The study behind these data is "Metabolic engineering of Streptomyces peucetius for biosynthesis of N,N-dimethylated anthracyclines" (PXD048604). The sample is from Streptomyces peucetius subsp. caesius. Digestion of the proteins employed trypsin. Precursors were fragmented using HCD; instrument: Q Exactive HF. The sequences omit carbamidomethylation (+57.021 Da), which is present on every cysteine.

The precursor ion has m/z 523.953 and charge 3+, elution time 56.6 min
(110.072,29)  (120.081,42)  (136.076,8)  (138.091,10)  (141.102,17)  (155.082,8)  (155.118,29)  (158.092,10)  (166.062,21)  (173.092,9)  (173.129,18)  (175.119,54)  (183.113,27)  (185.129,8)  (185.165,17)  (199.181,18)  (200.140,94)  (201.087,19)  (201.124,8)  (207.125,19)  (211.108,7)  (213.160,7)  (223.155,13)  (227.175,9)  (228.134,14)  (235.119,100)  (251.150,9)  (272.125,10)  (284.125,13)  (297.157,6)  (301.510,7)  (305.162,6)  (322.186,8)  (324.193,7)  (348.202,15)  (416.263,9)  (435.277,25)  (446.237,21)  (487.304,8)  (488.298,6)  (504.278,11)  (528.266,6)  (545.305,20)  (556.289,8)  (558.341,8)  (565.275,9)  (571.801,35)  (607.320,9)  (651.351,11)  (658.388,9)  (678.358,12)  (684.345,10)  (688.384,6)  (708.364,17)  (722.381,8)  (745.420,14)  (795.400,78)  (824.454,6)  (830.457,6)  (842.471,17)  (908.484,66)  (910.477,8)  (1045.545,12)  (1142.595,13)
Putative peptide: NLSIPHISTGDLFR - 99%
Modified residues: none | Molecular formula: C70H112N20O21 | Share of listed intensity explained: 63% | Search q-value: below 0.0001 | Protein match: Adenylate kinase (adk, A0ABY6IA72) | Protein positions: 23-36 | Protein's organism: Streptomyces peucetius | Observed mass: 1568.837 Da
Peak annotations:
immonium H 110.072
immonium F 120.081
y1-NH3+ 158.092
internal LS-CO 173.129
y1+ 175.119
internal LS-H2O 183.113
a2+ 200.140
internal LS 201.124
internal PH-CO 207.125
b2-NH3+ 211.108
internal HI-CO 223.155
b2+ 228.134
internal PH 235.119
internal HI 251.150
b3-H2O+ 297.157
y2-NH3+ 305.162
y2+ 322.186
internal IPH 348.202
y8-NH3++ 446.237
y10++ 571.801
y5+ 607.320
y6+ 708.364
y7+ 795.400
y8+ 908.484
y9+ 1045.545
y10+ 1142.595